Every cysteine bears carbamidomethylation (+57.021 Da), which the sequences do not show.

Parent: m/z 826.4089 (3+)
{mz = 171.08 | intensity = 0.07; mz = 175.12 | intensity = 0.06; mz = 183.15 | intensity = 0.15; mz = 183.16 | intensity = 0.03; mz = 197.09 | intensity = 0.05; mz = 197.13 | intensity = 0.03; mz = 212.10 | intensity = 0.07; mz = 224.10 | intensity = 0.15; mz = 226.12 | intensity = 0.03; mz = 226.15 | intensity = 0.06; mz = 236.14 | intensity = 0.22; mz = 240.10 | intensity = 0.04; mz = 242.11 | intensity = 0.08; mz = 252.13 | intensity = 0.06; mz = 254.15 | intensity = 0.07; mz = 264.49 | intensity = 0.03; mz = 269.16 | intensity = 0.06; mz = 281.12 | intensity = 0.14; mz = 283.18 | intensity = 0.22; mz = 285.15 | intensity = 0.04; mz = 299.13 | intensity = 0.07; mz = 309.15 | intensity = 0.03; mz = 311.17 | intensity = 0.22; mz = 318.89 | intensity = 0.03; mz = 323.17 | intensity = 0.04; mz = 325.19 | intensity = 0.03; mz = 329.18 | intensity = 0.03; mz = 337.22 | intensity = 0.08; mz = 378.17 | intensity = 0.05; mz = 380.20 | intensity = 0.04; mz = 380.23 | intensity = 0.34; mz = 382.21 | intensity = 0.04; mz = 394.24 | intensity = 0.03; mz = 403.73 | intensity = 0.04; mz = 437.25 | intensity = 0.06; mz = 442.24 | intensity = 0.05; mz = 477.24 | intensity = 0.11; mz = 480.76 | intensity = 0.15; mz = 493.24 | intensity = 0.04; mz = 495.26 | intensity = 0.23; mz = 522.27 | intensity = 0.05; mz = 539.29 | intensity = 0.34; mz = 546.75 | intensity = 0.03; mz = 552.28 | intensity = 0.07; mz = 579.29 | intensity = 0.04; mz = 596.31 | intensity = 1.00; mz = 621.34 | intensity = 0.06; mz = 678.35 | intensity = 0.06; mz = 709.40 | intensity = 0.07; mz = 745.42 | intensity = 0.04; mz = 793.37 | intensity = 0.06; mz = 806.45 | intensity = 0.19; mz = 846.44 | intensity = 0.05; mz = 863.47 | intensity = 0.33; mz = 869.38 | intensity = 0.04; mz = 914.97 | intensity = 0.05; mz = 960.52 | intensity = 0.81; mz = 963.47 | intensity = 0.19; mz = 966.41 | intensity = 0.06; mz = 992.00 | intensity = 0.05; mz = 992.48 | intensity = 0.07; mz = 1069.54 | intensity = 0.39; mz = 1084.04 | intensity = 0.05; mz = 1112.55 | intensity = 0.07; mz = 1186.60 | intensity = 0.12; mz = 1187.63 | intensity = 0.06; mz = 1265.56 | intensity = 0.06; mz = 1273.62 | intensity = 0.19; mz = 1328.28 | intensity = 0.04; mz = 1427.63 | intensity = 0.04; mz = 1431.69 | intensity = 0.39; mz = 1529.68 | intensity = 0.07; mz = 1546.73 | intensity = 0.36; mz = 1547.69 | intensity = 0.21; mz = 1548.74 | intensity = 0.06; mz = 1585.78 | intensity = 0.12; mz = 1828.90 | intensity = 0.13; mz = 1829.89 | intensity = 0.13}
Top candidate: GPVGPSGP(+15.99)P(+15.99)GKDGTSGHPGPIGPP(+15.99)GPR
Conf.: weak
Next best: GPVGPSGPP(+15.99)GKDGTSGH(+15.99)PGPIGPP(+15.99)GPR [very weak]
Peak annotations (best match):
175.12 → y1
442.24 → y4
539.29 → y5
596.31 → y6
709.40 → y7
806.45 → y8
403.73 → y8(2+)
863.47 → y9
960.52 → y10
480.76 → y10(2+)
963.47 → y20(2+)
992.00 → y21(2+)
1084.04 → y23(2+)
1112.55 → y24(2+)
254.15 → b3
311.17 → b4
495.26 → b6
552.28 → b7
522.27 → y5-NH3
579.29 → y6-NH3
846.44 → y9-NH3
236.14 → b3-H2O
477.24 → b6-H2O
226.15 → a3
283.18 → a4
171.08 → int. GP(+15.99)
197.13 → int. PV
224.10 → int. GPS-H2O
242.11 → int. GPS
252.13 → int. PGP
299.13 → int. GPSG
325.19 → int. GPIG

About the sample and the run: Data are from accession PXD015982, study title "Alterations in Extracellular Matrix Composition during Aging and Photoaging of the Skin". The sample originates from Homo sapiens. Conditions of this sample: material: skin, forearm (sun-exposed); extract: insoluble ECM fraction (CNBr digest). Digested with trypsin. For these measurements the instrument was LTQ Orbitrap Velos and fragmentation was done by HCD.